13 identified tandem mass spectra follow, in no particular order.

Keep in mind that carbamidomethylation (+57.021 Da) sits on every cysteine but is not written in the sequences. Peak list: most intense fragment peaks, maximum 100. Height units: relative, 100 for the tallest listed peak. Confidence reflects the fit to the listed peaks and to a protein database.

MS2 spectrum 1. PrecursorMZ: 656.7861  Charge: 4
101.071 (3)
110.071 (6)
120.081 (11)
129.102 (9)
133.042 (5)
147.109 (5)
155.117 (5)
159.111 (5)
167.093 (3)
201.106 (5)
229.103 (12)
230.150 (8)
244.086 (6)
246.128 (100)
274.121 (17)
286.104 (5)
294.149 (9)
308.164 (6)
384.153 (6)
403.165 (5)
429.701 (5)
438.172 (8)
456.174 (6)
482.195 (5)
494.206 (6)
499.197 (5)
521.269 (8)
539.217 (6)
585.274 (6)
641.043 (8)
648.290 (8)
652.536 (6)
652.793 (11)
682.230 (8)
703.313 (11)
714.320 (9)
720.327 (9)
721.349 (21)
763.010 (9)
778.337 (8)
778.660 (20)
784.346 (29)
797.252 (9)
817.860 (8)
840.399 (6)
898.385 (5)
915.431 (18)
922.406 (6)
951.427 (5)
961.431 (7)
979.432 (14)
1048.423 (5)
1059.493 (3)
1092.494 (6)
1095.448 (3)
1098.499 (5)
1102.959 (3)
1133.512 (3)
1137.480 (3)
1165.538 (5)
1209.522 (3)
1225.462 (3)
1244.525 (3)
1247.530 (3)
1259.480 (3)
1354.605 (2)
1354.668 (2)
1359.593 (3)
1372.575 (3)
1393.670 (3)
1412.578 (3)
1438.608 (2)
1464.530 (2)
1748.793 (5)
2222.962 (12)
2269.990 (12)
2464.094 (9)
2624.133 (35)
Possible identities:
* CLQDSAHCDKETSLGHAEGSFM[Oxidation]K (prob. 90%)
Intensity explained: 58%; Cleavages seen: 10 of 22
What each peak is: imm Q 101.071, imm H 110.071, imm F 120.081, y1-H2O 129.102, a1 133.042, y2-CH4SO 230.150, a2 246.128, b2 274.121, y2 294.149, b4-H2O 499.197, y5 585.274, p-NH3(4+) 652.536, p-NH3(4+) isotope 652.793, y19(3+) 703.313, y6 714.320, y7-CH4SO 721.349, y21(3+) 784.346, y16-NH3(2+) 898.385, y9-CH4SO 915.431, y8 922.406, y9-H2O 961.431, y9 979.432, y10 1092.494, y20-H2O(2+) 1102.959, y16-CH4SO 1748.793, y20 2222.962, y22 2464.094, p 2624.133

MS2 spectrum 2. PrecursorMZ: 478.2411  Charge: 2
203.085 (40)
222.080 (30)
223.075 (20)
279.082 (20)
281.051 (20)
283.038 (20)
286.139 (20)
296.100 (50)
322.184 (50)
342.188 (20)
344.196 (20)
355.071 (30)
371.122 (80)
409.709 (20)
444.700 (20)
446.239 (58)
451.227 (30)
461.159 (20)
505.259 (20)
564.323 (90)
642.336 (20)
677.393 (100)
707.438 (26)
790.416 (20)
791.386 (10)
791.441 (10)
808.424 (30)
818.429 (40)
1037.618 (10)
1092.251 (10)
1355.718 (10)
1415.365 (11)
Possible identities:
* M[Oxidation]MLLEFR (prob. 90%)
* MM[Oxidation]LLEFR (prob. 5%)
The doubt is over which residue is modified.
Intensity explained: 43%; Cleavages seen: 5 of 6
What each peak is for the first candidate: b2 279.082, y2 322.184, p-CH4SO(2+) 446.239, y3 451.227, b4 505.259, y4 564.323, y5 677.393, y6-H2O 790.416, y6 808.424

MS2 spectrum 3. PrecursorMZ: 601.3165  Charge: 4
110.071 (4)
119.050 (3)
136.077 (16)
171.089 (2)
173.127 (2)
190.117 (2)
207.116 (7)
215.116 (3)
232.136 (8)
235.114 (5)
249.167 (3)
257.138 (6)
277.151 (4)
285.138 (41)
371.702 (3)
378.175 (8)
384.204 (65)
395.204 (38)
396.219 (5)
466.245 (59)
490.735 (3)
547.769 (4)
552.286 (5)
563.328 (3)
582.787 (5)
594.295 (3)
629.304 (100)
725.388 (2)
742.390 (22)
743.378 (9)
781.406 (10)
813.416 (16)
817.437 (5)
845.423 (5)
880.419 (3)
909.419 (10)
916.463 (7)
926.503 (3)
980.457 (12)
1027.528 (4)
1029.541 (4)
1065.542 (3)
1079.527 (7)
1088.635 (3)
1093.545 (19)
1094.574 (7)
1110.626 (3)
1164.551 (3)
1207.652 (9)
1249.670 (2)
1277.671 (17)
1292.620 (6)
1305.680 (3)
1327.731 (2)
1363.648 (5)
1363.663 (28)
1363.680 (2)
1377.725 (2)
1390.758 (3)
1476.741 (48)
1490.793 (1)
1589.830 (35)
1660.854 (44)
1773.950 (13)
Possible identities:
* FHVPAM[Oxidation]QTVHQALLALYAYGR (prob. 99%)
Intensity explained: 75%; Cleavages seen: 14 of 20
What each peak is: imm H 110.071, imm Y 136.077, y2-NH3 215.116, y2 232.136, a2 257.138, b2 285.138, y6(2+) 371.702, y3-NH3 378.175, b3 384.204, y3 395.204, y4 466.245, b5 552.286, b10(2+) 582.787, y5 629.304, y6 742.390, b20(3+) 743.378, y7 813.416, y8 926.503, y10 1110.626, b10 1164.551, b11 1292.620, b12 1363.663, b13 1476.741, b14 1589.830, b15 1660.854, b16 1773.950

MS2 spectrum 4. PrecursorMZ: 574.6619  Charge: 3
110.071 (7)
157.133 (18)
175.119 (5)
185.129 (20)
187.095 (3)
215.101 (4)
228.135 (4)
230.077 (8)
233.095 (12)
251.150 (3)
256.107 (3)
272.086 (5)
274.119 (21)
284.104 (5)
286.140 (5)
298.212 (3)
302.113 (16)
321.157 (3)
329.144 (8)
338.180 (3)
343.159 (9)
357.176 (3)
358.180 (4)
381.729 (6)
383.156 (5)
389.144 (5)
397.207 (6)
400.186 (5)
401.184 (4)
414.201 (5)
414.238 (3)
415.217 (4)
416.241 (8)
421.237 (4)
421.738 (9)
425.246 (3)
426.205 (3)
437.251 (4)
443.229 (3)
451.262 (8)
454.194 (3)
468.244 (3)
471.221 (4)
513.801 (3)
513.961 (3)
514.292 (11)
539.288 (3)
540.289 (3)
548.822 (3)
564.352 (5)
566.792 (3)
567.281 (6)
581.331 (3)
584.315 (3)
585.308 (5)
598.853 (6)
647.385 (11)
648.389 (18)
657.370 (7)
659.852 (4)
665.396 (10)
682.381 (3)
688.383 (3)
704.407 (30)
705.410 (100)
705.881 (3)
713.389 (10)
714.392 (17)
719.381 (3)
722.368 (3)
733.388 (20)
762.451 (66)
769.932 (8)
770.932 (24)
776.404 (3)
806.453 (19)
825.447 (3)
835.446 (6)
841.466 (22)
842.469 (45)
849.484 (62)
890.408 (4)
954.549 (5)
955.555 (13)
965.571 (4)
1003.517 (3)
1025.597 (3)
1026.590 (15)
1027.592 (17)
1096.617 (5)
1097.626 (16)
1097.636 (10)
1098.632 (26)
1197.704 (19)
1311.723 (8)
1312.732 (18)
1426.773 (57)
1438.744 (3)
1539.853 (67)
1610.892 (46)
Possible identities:
* LALNDVAALHGPIVYR (prob. 90%)
Intensity explained: 13%; Cleavages seen: 11 of 15; From protein: Amine oxidase (IL4I1, A0A8D0TQD1); Position in protein: 427-442
What each peak is: imm H 110.071, a2 157.133, y1 175.119, b2 185.129, b3 298.212, y2-NH3 321.157, y2 338.180, y7(2+) 421.237, y3 437.251, y10(2+) 548.822, y5 647.385, y6 704.407, y7 841.466, y8 954.549, y9 1025.597, y10 1096.617

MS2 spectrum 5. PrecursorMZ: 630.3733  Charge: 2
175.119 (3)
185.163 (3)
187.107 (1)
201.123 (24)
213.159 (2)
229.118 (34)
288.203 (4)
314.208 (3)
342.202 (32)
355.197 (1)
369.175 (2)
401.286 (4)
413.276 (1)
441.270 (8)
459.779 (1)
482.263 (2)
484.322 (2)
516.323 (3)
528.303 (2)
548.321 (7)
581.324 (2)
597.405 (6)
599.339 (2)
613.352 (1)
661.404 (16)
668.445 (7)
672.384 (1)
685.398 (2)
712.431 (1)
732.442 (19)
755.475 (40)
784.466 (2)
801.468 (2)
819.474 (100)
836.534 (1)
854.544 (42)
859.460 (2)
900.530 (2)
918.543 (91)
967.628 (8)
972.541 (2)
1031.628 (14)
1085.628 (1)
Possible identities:
* DLIVSALM[Oxidation]LIR (prob. 99%)
Intensity explained: 97%; Cleavages seen: 9 of 10; From protein: A-kinase anchoring protein 4 (AKAP4, A0A286ZWH7); Position in protein: 550-560
What each peak is: y1 175.119, internal-IV-CO 185.163, internal-VS 187.107, a2 201.123, internal-IV 213.159, b2 229.118, y2 288.203, a3 314.208, b3 342.202, y3 401.286, a4 413.276, b4 441.270, y8(2+) 459.779, y4-CH4SO 484.322, b5 528.303, y4 548.321, b6-H2O 581.324, y5-CH4SO 597.405, b6 599.339, y5 661.404, y6-CH4SO 668.445, y6 732.442, y7-CH4SO 755.475, y7-H2O 801.468, y7 819.474, y8-CH4SO 854.544, b8 859.460, y8-H2O 900.530, y8 918.543, y9-CH4SO 967.628, b9 972.541, y9 1031.628, b10 1085.628

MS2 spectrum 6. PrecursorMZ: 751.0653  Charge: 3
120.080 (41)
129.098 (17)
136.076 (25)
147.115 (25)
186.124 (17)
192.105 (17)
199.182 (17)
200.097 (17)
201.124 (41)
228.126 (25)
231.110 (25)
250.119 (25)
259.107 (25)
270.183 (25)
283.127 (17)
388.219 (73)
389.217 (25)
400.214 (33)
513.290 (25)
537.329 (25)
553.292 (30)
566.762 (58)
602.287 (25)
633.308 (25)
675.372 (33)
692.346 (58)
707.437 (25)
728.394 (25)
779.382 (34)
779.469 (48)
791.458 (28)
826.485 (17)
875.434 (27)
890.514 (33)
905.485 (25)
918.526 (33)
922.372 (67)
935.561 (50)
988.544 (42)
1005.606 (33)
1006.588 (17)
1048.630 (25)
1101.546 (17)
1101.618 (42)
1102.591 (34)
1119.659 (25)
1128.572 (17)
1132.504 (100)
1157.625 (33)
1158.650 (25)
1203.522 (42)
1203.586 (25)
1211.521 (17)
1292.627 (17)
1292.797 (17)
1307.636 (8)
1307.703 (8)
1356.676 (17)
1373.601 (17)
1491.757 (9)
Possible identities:
* LDLPINLVGLAPLCENMPSGK (prob. 90%)
Intensity explained: 36%; Cleavages seen: 8 of 20
What each peak is: y1 147.115, y2-H2O 186.124, a2 201.124, internal-LVG 270.183, y4 388.219, y10(2+) 566.762, y11(2+) 602.287, y6 633.308, b7 779.469, b9-NH3 918.526, y8 922.372, b9 935.561, b10 1048.630, b11 1119.659, y10 1132.504

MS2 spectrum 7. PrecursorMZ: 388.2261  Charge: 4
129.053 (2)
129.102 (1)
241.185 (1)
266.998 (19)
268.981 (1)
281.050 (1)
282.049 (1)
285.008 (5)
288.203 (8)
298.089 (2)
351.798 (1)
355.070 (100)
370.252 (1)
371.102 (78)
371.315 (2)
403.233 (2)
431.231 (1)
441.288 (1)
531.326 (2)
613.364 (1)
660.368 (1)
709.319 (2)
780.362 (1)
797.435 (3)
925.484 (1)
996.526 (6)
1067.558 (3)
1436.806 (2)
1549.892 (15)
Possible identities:
* LKQLAAQHEKDLR (prob. 90%)
Intensity explained: 16%; Cleavages seen: 9 of 12
What each peak is: y2 288.203, y3 403.233, y4 531.326, y5 660.368, y6 797.435, y7 925.484, y8 996.526, y9 1067.558, y12 1436.806, p 1549.892

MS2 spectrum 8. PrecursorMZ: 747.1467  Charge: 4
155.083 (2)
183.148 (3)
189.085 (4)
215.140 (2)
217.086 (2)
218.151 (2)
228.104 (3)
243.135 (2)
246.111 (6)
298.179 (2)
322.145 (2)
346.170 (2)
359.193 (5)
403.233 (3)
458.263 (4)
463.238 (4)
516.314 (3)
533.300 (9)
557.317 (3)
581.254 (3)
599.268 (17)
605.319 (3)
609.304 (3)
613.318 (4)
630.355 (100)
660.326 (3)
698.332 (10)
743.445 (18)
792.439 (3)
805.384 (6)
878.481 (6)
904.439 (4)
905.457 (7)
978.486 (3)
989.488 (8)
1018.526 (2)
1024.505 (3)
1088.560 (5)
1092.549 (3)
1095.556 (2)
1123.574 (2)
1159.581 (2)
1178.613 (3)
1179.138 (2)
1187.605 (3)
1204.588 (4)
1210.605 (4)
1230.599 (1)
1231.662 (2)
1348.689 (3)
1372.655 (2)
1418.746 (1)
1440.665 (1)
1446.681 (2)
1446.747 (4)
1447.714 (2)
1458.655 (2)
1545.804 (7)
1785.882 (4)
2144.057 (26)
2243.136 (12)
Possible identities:
* TSGLVVESGHGVSHVVPISEGDVLPGLTSR (prob. 90%)
Intensity explained: 66%; Cleavages seen: 14 of 29
What each peak is: internal-PG 155.083, b2 189.085, internal-LT 215.140, b3 246.111, internal-PIS 298.179, y3-NH3 346.170, b4 359.193, b5 458.263, y5 533.300, internal-PISEGD 599.268, y6 630.355, y7 743.445, b18(2+) 878.481, b11 1024.505, b12 1123.574, b24(2+) 1178.613, b13 1210.605, a15 1418.746, b15 1446.747, b16 1545.804, b22 2144.057, b23 2243.136

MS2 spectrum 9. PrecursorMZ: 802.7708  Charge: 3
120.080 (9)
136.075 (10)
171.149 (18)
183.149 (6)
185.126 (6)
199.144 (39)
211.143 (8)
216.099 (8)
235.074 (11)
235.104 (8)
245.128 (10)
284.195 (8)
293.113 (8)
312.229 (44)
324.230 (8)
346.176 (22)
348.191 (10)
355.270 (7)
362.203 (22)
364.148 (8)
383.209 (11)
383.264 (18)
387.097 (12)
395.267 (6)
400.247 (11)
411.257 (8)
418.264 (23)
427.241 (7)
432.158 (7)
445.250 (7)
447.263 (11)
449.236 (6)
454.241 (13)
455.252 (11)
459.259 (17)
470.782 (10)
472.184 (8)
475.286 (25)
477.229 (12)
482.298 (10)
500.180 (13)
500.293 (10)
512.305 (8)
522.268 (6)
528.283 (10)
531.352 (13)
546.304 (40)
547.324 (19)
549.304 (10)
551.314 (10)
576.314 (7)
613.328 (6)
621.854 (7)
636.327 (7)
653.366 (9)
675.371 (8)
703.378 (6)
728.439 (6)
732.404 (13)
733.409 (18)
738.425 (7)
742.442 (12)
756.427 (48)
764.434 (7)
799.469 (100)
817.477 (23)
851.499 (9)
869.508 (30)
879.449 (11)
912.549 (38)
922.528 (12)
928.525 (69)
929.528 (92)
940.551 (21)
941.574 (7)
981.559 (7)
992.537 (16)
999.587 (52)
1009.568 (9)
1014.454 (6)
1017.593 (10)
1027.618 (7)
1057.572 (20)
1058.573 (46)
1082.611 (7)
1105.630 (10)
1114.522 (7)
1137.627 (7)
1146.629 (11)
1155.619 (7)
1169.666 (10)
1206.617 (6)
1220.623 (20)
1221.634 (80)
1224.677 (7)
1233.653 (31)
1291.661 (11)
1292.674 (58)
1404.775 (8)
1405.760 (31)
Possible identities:
* TPFISPLLASQSM[Oxidation]SIGTQIGTLK (prob. 90%)
Intensity explained: 34%; Cleavages seen: 9 of 22
What each peak is: imm F 120.080, internal-PLL 324.230, b3 346.176, internal-FIS 348.191, internal-PLLA 395.267, internal-ISPL 411.257, y4 418.264, b4 459.259, internal-PLLAS 482.298, y10-H2O(2+) 500.293, b5-H2O 528.283, y5 531.352, b7-H2O 738.425, y7-H2O 742.442, b7 756.427, y8-H2O 799.469, y8 817.477, b8-H2O 851.499, b8 869.508, y9-H2O 912.549, b9-H2O 922.528, b9 940.551, y10-H2O 999.587, b10-H2O 1009.568, y10 1017.593, b11-H2O 1137.627, y11-H2O 1146.629, b12-H2O 1224.677, y12-H2O 1233.653

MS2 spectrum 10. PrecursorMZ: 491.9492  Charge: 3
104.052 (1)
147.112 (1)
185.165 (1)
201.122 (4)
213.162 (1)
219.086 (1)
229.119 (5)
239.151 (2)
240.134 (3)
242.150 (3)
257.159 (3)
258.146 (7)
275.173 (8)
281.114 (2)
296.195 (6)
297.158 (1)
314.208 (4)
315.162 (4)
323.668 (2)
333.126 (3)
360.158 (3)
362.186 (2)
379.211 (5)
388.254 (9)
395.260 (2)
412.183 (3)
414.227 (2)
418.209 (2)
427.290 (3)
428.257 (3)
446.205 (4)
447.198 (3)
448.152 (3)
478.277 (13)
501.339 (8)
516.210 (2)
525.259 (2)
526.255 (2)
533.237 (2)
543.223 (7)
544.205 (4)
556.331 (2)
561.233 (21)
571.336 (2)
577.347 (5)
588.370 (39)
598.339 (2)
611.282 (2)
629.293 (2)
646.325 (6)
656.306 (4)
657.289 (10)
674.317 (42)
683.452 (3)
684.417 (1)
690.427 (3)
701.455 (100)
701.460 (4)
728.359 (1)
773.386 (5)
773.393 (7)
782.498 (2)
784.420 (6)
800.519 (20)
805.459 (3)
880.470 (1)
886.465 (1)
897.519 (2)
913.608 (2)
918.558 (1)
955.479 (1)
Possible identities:
* LDMSNIVLSLIQK (prob. 99%)
Intensity explained: 76%; Cleavages seen: 10 of 12; From protein: A-kinase anchoring protein 4 (AKAP4, A0A286ZWH7); Position in protein: 631-643
What each peak is: imm M 104.052, y1 147.112, internal-IV-CO 185.165, a2 201.122, internal-IV 213.162, b2 229.119, internal-IQ 242.150, y2-H2O 257.159, y2-NH3 258.146, y2 275.173, internal-LSL-H2O 296.195, internal-LSL 314.208, b3 360.158, y3 388.254, internal-LSLI 427.290, internal-MSNI 446.205, internal-DMSN 448.152, y4 501.339, a5 533.237, b5-H2O 543.223, b5-NH3 544.205, b5 561.233, y5 588.370, a6 646.325, b6-H2O 656.306, b6-NH3 657.289, b6 674.317, y6-H2O 683.452, y6 701.455, b7 773.386, y7 800.519, b8 886.465, y8 913.608

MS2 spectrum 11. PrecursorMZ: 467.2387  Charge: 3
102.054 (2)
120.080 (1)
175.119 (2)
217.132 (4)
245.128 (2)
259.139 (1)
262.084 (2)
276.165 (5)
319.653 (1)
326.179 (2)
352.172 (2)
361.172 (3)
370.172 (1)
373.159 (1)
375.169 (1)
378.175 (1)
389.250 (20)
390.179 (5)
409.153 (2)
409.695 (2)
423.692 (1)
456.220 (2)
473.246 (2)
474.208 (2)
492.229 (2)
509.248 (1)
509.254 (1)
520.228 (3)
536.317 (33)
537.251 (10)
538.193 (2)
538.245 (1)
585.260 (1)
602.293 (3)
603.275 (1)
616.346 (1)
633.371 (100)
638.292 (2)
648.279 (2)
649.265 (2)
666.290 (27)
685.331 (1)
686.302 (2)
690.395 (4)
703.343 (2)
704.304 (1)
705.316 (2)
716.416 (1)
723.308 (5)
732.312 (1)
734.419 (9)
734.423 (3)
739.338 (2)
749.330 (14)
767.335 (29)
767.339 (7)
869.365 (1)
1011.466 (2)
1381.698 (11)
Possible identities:
* KNM[Oxidation]FETPFLTR (prob. 99%)
Intensity explained: 77%; Cleavages seen: 8 of 10
What each peak is: imm E 102.054, imm F 120.080, y1 175.119, internal-PF-CO 217.132, internal-PF 245.128, y2-NH3 259.139, internal-NM[Oxidation] 262.084, y2 276.165, b3-CH4SO 326.179, b6-H2O(2+) 375.169, y3 389.250, b3 390.179, internal-NM[Oxidation]F 409.153, b7-H2O(2+) 423.692, b4-CH4SO 473.246, a4 509.254, b4-NH3 520.228, y4 536.317, b4 537.251, internal-NM[Oxidation]FE 538.193, b5-CH4SO 602.293, y5-NH3 616.346, y5 633.371, a5 638.292, b5-H2O 648.279, b5-NH3 649.265, b5 666.290, b6-CH4SO 703.343, y6-H2O 716.416, y6 734.419, a6 739.338, b6-H2O 749.330, b6 767.339, b8 1011.466

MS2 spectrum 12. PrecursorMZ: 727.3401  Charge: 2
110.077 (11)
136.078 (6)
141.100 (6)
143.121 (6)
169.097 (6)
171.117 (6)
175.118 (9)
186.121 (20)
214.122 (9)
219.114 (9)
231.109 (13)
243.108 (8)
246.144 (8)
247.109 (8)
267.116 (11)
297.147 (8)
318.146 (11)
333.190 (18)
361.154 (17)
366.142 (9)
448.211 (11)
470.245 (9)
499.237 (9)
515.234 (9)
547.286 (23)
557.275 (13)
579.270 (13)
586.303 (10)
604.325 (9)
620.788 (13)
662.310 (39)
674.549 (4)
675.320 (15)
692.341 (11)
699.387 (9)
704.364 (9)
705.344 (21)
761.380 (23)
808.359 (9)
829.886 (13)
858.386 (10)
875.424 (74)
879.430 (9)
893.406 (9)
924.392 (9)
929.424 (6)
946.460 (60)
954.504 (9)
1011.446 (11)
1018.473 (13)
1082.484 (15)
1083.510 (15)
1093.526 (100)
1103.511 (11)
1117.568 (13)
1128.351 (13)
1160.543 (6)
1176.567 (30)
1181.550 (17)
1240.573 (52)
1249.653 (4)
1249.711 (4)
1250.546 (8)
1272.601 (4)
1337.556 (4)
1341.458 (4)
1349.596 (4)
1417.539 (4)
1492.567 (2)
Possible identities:
* NVM[Oxidation]FANVDVDSAR (prob. 99%)
Intensity explained: 54%; Cleavages seen: 10 of 12; From protein: Thioredoxin domain-containing protein 8 (TXNDC8, A0A8D0J108); Position in protein: 51-63
What each peak is: y1 175.118, a2 186.121, b2 214.122, internal-FA 219.114, y3 333.190, b3 361.154, y4 448.211, y5 547.286, b5 579.270, y11(2+) 620.788, y6 662.310, y7 761.380, y8-NH3 858.386, y8 875.424, y9-NH3 929.424, y9 946.460, y10 1093.526, y11-CH4SO 1176.567, y11 1240.573

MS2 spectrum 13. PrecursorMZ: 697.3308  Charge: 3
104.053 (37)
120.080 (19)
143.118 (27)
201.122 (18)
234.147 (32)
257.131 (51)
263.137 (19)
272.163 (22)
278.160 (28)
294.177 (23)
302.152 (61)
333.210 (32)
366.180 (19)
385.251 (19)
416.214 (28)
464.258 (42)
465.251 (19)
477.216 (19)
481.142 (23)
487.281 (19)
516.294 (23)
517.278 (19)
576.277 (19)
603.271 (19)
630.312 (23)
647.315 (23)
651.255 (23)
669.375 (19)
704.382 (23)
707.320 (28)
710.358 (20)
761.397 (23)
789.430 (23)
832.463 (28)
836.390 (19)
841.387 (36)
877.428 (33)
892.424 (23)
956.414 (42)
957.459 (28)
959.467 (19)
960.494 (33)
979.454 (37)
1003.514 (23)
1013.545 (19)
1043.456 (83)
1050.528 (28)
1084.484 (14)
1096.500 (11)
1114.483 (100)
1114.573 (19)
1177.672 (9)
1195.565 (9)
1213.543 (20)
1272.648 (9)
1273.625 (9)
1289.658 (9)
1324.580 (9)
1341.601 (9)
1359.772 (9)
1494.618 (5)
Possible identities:
* GLMVYANQVASDMM[Oxidation]VSVMK (prob. 90%)
* GLMVYANQVASDMMVSVM[Oxidation]K (prob. 5%)
The doubt is over which residue is modified.
Intensity explained: 43%; Cleavages seen: 9 of 18; From protein: A-kinase anchoring protein 4 (AKAP4, A0A286ZWH7); Position in protein: 338-356
What each peak is for the first candidate: imm M 104.053, a2 143.118, b3 302.152, y4 464.258, internal-SDMM[Oxidation] 481.142, y6 710.358, y15-H2O(2+) 836.390, y7 841.387, b8 877.428, y8-CH4SO 892.424, y8 956.414, b9-NH3 959.467, y9-CH4SO 979.454, y9 1043.456, y10-H2O 1096.500, y10 1114.483, y11-H2O 1195.565, y11 1213.543, y12-NH3 1324.580, y12 1341.601

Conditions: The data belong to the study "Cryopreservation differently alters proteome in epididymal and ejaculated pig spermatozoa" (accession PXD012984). The sample under study is from Sus scrofa domesticus. Conditions of this sample: material: spermatozoa. Proteins were cut into peptides with trypsin. Instrument: TripleTOF 5600.